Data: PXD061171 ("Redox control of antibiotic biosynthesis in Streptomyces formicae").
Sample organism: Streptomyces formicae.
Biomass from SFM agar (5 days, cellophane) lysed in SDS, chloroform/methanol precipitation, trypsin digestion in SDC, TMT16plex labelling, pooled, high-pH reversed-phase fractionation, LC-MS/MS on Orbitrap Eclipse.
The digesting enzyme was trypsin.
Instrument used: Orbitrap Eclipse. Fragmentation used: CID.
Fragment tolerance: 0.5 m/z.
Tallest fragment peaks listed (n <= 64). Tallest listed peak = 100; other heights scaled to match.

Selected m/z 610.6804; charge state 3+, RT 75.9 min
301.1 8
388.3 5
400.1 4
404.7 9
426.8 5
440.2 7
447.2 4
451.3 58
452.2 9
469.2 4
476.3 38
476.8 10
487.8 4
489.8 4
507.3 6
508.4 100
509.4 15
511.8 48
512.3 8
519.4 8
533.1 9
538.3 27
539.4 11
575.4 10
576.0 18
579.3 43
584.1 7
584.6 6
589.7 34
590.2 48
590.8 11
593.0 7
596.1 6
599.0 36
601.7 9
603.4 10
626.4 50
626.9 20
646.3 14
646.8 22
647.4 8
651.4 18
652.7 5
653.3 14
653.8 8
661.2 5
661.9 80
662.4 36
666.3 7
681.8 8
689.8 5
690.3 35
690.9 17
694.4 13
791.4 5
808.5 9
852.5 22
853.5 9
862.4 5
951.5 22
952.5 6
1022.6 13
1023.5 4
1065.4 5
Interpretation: (tmtpro)-TIFGEVANDAGK(tmtpro) (prob. 99%)
Chemical formula: C69[13C]14H134N16[15N]4O25; Error: +0.7 ppm; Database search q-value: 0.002; From protein: Peptidyl-prolyl cis-trans isomerase (KY5_4089, A0A291QC88); Taxon: Streptomyces formicae; Precursor neutral mass: 1829.019 Da; Residues the ladder does not order: T1-I2, G4-E5
Peak labels: 404.7 = y5 2+; 440.2 = y6 2+; 451.3 = y1; 452.2 = y1 isotope; 476.3 = b6 2+; 489.8 = y7 2+; 508.4 = y2; 509.4 = y2 isotope; 511.8 = b7 2+; 519.4 = b2; 579.3 = y3; 626.4 = b9 2+; 661.9 = b10 2+; 666.3 = b3; 690.3 = b11 2+; 694.4 = y4; 791.4 = y5-NH3; 808.5 = y5; 852.5 = b5; 853.5 = b5 isotope; 862.4 = y6-NH3; 951.5 = b6; 952.5 = b6 isotope; 1022.6 = b7; 1023.5 = b7 isotope